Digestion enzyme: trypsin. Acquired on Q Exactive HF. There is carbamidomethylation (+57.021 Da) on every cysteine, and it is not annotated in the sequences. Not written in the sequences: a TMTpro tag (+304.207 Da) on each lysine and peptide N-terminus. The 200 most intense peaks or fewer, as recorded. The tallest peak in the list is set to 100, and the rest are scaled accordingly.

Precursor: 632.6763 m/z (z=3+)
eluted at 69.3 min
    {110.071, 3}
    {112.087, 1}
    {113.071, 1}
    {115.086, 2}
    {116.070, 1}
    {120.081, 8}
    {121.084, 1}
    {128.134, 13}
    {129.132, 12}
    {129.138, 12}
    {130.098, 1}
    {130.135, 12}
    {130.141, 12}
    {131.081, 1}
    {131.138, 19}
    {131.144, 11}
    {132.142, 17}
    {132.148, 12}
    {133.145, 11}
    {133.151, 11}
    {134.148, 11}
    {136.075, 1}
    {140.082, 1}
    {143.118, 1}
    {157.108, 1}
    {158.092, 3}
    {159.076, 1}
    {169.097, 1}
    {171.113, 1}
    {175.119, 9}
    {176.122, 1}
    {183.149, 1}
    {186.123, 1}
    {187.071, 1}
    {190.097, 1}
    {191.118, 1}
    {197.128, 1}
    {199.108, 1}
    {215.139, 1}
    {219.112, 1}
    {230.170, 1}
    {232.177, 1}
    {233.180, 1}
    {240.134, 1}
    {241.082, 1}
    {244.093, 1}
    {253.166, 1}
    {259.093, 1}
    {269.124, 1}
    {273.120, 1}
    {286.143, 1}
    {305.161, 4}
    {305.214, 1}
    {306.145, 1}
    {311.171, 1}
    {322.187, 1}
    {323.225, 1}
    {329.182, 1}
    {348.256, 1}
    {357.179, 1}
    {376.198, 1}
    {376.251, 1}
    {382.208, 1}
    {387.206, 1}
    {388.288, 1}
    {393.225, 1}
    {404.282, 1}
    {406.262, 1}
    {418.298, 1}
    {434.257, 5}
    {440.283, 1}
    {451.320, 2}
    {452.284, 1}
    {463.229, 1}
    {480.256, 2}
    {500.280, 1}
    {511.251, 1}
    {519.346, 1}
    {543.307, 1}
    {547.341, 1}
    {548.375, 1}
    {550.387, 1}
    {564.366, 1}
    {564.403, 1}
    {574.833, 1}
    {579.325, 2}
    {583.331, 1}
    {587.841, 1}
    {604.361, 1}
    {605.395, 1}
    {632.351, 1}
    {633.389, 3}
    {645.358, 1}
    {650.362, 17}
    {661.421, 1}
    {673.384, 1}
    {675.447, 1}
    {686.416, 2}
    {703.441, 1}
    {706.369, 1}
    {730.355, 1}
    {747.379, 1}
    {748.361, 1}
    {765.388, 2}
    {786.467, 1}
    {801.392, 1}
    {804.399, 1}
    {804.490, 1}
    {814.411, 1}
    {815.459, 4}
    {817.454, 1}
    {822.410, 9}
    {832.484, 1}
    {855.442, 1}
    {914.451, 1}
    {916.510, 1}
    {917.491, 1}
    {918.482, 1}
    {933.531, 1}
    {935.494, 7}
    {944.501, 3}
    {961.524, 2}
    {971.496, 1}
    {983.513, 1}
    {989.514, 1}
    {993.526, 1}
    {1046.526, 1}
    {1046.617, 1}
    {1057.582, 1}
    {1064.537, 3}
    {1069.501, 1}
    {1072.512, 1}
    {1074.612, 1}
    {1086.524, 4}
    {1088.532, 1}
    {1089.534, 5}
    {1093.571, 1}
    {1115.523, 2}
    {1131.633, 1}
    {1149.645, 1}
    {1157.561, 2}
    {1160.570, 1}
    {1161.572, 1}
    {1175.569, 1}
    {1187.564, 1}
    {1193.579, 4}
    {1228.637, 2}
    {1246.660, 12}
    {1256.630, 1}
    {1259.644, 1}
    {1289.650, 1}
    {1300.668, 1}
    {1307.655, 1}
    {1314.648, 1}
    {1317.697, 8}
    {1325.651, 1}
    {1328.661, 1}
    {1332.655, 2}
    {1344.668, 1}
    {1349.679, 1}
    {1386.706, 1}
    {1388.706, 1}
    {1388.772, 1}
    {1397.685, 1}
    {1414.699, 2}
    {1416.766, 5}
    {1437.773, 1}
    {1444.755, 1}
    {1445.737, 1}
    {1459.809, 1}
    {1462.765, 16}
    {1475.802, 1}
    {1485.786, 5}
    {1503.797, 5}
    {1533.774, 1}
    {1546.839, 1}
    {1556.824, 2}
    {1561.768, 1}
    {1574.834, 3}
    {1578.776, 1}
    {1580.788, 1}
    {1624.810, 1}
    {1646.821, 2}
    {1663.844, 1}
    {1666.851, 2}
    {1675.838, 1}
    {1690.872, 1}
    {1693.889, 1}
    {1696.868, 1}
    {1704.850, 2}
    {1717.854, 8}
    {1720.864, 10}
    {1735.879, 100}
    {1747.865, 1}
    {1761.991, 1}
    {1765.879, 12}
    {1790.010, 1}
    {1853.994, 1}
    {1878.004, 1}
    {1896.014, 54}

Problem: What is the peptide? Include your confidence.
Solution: ELREELGDAVSAFR
Certainty: confident
Lower-ranked matches: none found

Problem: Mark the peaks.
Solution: [(112.087, "immonium R-NH3"), (120.081, "immonium F"), (121.084, "immonium F M+1"), (128.134, "tag reporter"), (129.132, "tag reporter"), (129.138, "tag reporter"), (130.135, "tag reporter"), (130.141, "tag reporter"), (131.081, "int. SA-CO"), (131.138, "tag reporter"), (131.144, "tag reporter"), (132.142, "tag reporter"), (132.148, "tag reporter"), (133.145, "tag reporter"), (133.151, "tag reporter"), (134.148, "tag reporter"), (143.118, "int. LG-CO"), (157.108, "y1-H2O"), (158.092, "y1-NH3"), (159.076, "int. SA"), (171.113, "int. LG"), (175.119, "y1"), (176.122, "y1 M+1"), (187.071, "int. DA"), (191.118, "int. AF-CO"), (219.112, "int. AF"), (241.082, "int. EE-H2O"), (244.093, "int. GDA"), (259.093, "int. EE"), (305.161, "y2-NH3"), (305.214, "whole tag"), (306.145, "int. SAF"), (322.187, "y2"), (329.182, "int. AVSA"), (357.179, "int. LGDA"), (376.198, "y3-NH3"), (393.225, "y3"), (406.262, "a1"), (434.257, "b1"), (463.229, "y4-NH3"), (480.256, "y4"), (519.346, "a2"), (547.341, "b2"), (579.325, "y5"), (650.362, "y6"), (675.447, "a3"), (686.416, "b3-NH3"), (703.441, "b3"), (747.379, "y7-H2O"), (748.361, "y7-NH3"), (765.388, "y7"), (804.399, "y8-H2O"), (804.490, "a4"), (815.459, "b4-NH3"), (822.410, "y8"), (832.484, "b4"), (917.491, "y9-H2O"), (933.531, "a5"), (935.494, "y9"), (944.501, "b5-NH3"), (961.524, "b5"), (1046.526, "y10-H2O"), (1046.617, "a6"), (1057.582, "b6-NH3"), (1064.537, "y10"), (1074.612, "b6"), (1131.633, "b7"), (1175.569, "y11-H2O"), (1193.579, "y11"), (1246.660, "b8"), (1300.668, "b9-NH3"), (1317.697, "b9"), (1332.655, "y12-NH3"), (1349.679, "y12"), (1388.772, "a10"), (1416.766, "b10"), (1444.755, "y13-H2O"), (1445.737, "y13-NH3"), (1462.765, "y13"), (1475.802, "a11"), (1485.786, "b11-H2O"), (1503.797, "b11"), (1546.839, "a12"), (1556.824, "b12-H2O"), (1574.834, "b12"), (1896.014, "prec")]

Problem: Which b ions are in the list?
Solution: b1, b2, b3, b4, b5, b6, b7, b8, b9, b10, b11 and b12.

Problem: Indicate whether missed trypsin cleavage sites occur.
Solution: 1, located after R3.

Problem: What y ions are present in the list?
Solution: y1, y2, y3, y4, y5, y6, y7, y8, y9, y10, y11, y12 and y13.

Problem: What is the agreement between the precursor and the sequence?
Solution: Calculated m/z 632.6764 implies an error of -0.1 ppm.